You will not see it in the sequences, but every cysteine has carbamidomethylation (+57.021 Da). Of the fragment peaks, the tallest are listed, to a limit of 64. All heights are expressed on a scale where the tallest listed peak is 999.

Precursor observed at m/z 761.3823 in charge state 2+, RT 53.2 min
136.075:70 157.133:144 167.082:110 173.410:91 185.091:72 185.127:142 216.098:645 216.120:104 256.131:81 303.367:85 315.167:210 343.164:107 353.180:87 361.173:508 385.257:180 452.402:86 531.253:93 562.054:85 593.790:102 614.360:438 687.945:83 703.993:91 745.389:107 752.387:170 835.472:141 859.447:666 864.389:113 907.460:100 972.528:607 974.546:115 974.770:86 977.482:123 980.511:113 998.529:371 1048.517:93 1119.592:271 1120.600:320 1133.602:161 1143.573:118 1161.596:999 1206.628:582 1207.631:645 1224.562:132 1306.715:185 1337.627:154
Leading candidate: ALLADIHTYYPSAS
Probability correct: 90%
Modified residues: none
Calculated monoisotopic mass: 1520.7511 Da
Precursor error: -0.7 ppm
Share of listed intensity explained: 34%
Cleavages seen: 5 of 13
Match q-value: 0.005
Taxon: Ferrimicrobium acidiphilum
Measured neutral mass: 1520.750 Da
Specificity: one end was not made by the enzyme
Order not shown by the fragments: A1-L2, A4-T8, P11-S14
Peaks accounted for:
1161.596	b10
361.173	y4
998.529	b9
752.387	prec-H2O 2+
1133.602	a10
1337.627	y12
157.133	a2
185.127	b2
835.472	b8
1224.562	y11
1143.573	b10-H2O
980.511	b9-H2O
343.164	y4-H2O
256.131	internal-PSA
136.075	imm(Y)

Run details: Taxonomy: Ferrimicrobium acidiphilum DSM 19497. The sample: strain: DSM 19497; material: cells. The proteins underwent trypsin digestion. The spectra come from Orbitrap Fusion, and fragmentation was by HCD.